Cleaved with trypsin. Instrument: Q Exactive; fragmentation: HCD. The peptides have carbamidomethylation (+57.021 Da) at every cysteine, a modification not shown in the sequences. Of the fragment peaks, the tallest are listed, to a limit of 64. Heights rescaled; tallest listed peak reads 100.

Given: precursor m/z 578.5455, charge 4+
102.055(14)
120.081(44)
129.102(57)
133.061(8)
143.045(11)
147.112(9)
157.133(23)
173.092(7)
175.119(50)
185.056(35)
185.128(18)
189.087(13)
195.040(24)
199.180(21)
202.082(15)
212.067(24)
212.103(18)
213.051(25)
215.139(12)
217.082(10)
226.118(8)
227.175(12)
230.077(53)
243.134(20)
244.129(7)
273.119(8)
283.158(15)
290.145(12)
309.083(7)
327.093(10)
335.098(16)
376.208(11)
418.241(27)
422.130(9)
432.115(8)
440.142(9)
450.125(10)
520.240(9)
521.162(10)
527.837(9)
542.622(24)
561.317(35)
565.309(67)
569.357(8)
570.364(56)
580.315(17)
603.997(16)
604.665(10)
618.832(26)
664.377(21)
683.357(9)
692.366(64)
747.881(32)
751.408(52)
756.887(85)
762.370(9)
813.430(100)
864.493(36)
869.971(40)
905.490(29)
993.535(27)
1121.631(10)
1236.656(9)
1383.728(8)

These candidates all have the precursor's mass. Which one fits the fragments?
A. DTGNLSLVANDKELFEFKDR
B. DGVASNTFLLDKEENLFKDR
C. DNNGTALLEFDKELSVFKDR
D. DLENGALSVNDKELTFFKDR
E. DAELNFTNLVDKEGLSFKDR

C, sequence DNNGTALLEFDKELSVFKDR.

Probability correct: 99%
Fragment assignments: immonium E (102.055); immonium F (120.081); internal AL-CO (157.133); internal TA (173.092); y1 (175.119); internal AL (185.128); internal LL-CO (199.180); a2 (202.082); b2-H2O (212.067); b2-NH3 (213.051); internal LE-CO (215.139); internal LL (227.175); b2 (230.077); internal LE (243.134); internal DK (244.129); y2-NH3 (273.119); y4^2 (283.158); y2 (290.145); b3-NH3 (327.093); y6^2 (376.208); y3 (418.241); internal EFDK (520.240); y13^3 (542.622); y9^2 (561.317); y4 (565.309); y14^3 (580.315); y15^3 (603.997); y10^2 (618.832); y5 (664.377); y11-H2O^2 (683.357); y11^2 (692.366); y12-H2O^2 (747.881); y6 (751.408); y12^2 (756.887); y13^2 (813.430); y7 (864.493); y14^2 (869.971); y15^2 (905.490); y8 (993.535); y9 (1121.631); y10 (1236.656); y11 (1383.728)